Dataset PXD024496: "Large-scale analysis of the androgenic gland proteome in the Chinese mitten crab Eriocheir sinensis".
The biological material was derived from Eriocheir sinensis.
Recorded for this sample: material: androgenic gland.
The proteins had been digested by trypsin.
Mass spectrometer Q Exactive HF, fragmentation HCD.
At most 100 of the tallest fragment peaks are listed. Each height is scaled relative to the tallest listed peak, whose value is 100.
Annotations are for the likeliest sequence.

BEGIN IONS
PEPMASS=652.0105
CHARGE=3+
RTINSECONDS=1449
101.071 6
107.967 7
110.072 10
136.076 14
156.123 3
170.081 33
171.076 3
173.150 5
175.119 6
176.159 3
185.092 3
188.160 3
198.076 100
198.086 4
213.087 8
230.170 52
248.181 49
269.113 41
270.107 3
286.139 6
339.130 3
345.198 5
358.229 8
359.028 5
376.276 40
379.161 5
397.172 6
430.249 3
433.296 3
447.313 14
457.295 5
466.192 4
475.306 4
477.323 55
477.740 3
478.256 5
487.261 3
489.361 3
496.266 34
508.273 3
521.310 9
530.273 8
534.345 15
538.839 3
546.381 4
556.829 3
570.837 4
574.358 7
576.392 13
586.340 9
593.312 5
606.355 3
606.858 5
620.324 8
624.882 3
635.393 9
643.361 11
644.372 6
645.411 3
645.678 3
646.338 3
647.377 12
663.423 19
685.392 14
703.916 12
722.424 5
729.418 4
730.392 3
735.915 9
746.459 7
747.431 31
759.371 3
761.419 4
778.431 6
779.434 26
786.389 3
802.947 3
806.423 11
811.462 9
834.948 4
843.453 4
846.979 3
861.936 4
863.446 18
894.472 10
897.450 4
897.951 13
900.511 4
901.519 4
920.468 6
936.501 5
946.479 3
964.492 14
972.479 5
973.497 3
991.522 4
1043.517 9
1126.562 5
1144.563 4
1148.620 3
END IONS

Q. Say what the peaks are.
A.
  101.07 Imm-Q
  136.08 Imm-Y
  230.17 cleaved tag
  286.14 internal VEG
  358.23 b1
  376.28 y1
  379.16 internal GYGT
  447.31 y2
  457.30 b2
  487.26 y8-NH3++
  534.35 y3
  586.34 b3
  635.39 y4
  643.36 b4
  646.34 precursor-NH3+++
  722.42 y5
  778.43 a5
  806.42 b5
  863.45 b6
  936.50 a7
  946.48 b7-H2O
  964.49 b7
  1148.62 y10

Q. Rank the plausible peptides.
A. (tmt)-QVEGYGTPNGSTSAK(tmt) (prob. 0.99)

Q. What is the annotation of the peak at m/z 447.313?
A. The ion y2 accounts for m/z 447.313: the last 2 residues (AK), charge 1+.